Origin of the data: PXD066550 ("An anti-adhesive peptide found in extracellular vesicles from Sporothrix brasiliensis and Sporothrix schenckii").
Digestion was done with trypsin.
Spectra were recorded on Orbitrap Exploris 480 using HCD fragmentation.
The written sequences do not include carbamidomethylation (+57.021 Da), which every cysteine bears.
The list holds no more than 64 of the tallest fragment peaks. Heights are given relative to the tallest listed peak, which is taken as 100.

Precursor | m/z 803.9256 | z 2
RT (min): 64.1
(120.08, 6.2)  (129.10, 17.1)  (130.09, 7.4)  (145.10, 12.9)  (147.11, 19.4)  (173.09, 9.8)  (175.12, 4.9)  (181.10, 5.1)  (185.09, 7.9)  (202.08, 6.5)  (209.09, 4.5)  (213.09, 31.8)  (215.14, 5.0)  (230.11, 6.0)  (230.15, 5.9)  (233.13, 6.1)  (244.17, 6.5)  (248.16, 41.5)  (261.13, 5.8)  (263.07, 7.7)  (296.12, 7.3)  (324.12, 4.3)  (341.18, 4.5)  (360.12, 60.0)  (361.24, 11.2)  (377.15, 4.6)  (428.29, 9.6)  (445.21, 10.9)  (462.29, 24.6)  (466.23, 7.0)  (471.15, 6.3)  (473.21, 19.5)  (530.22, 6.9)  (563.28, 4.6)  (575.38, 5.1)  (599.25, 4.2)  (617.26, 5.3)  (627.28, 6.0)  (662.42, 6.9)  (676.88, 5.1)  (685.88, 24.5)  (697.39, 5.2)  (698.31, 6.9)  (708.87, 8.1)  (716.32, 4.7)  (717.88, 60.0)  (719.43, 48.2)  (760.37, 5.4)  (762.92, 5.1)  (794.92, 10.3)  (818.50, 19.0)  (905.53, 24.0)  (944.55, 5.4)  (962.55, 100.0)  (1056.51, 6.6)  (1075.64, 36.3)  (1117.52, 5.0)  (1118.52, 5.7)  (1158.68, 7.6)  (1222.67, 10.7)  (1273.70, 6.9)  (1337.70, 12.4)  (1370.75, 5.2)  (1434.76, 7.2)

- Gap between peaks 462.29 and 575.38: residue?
  The spacing comes out at 113.09. That corresponds to leucine or isoleucine (L/I), residue mass 113.08.

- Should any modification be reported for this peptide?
  Reportable modification: yes; oxidation on M5.

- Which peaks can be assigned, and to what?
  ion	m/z
y10	962.55
y14++	717.88
int PDM[Oxidation]	360.12
y7	719.43
y2	248.16
y11	1075.64
int PD	213.09
y4	462.29
y14-CH4SO++	685.88
y9	905.53
int PDM[Oxidation]L	473.21
y1	147.11
y8	818.50
y1-H2O	129.10
a2	145.10
y13	1337.70
y3	361.24
y12	1222.67
precursor-H2O++	794.92
b2	173.09
y14-H2O++	708.87
int PD-CO	185.09
int DM[Oxidation]	263.07
y12-CH4SO	1158.68
y1-NH3	130.09
y14	1434.76
y13-CH4SO	1273.70
int PDM[Oxidation]LG	530.22
int M[Oxidation]L-CO	233.13
b6-H2O	627.28
y2-H2O	230.15
int M[Oxidation]L	261.13
y10-H2O	944.55
int PDM[Oxidation]LGS	617.26
y14-CH4SO	1370.75
y5	575.38
int IT	215.14

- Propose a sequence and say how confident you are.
  ATPDM[Oxidation]LGSVGSITITK - 0.99

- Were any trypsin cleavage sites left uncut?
  No site was missed.

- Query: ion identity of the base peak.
  The ion y10 gives the peak at m/z 962.55; it corresponds to the last 10 residues (GSVGSITITK), charge 1+.

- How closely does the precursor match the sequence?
  By calculation the m/z is 803.9215, which means an error of +5.1 ppm.